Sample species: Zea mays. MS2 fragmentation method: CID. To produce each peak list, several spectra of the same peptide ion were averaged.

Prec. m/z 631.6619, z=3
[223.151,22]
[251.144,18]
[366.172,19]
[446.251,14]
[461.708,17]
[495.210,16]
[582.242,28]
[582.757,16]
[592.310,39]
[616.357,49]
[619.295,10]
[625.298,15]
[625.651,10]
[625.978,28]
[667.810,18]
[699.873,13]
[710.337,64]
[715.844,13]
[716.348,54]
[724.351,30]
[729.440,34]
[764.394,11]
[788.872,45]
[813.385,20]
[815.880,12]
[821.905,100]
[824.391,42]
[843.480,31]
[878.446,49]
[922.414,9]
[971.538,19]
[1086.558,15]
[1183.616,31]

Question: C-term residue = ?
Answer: Lysine, written K.

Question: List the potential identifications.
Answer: HIDESKPDQNLGLEAVK, 99%

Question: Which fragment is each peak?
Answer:
223.151 → a2
251.144 → b2
366.172 → b3
446.251 → y4
461.708 → b8^2
495.210 → b4
582.242 → b5
582.757 → b10^2
592.310 → y11^2
616.357 → y6
625.651 → prec-H2O^3
625.978 → prec-NH3^3
667.810 → b12^2
699.873 → y13^2
710.337 → b6
715.844 → b13-NH3^2
724.351 → b13^2
729.440 → y7
764.394 → y14^2
788.872 → b14^2
813.385 → y15-NH3^2
815.880 → b15-NH3^2
821.905 → y15^2
824.391 → b15^2
843.480 → y8
878.446 → y16^2
922.414 → b8
971.538 → y9
1086.558 → y10
1183.616 → y11

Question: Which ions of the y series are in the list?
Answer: y4, y6, y7, y8, y9, y10, y11, y13, y14, y15 and y16.

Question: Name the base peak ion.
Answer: m/z: 821.905 | Ion: y15^2 | Description: the last 15 residues (DESKPDQNLGLEAVK), charge 2+

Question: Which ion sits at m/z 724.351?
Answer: What appears at m/z 724.351 is b13^2, namely the first 13 residues (HIDESKPDQNLGL), charge 2+.

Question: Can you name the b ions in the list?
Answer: b2, b3, b4, b5, b6, b8, b10, b12, b13, b14 and b15.